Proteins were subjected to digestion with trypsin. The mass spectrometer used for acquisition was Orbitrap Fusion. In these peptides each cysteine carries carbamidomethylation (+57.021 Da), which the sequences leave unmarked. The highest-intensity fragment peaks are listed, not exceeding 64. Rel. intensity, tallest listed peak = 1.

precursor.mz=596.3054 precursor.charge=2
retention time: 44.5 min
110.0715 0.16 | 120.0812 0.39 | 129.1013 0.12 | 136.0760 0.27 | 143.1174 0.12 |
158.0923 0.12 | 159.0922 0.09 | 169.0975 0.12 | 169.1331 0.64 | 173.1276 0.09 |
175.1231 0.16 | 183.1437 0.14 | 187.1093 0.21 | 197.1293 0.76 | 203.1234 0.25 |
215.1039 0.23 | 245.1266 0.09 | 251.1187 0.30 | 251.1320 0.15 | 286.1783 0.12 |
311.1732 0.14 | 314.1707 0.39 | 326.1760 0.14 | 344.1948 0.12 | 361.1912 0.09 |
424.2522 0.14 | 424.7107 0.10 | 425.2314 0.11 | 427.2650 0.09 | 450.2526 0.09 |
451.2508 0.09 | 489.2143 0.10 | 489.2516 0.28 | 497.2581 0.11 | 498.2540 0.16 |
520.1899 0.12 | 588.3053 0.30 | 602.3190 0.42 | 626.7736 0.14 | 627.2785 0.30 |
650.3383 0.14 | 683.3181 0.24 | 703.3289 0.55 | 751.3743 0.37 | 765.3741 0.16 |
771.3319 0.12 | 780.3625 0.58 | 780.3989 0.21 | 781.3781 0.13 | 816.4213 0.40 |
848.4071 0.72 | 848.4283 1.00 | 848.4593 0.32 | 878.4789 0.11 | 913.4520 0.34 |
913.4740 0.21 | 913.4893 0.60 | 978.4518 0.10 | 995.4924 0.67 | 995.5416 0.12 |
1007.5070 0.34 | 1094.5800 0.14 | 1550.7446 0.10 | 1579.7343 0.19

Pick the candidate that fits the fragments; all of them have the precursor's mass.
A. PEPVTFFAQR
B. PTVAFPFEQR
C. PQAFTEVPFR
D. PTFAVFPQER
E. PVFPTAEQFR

The peptide is PVFPTAEQFR (E).

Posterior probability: 0.99
Fragment annotation: 848.4283 -> y7; 197.1293 -> b2; 995.4924 -> y8; 169.1331 -> a2; 120.0812 -> imm. F; 751.3743 -> y6; 489.2516 -> y8-H2O²⁺; 498.2540 -> y8²⁺; 650.3383 -> y5; 1094.5800 -> y9; 158.0923 -> y1-NH3; 344.1948 -> b3; 424.7107 -> y7²⁺; 978.4518 -> y8-NH3; 450.2526 -> y3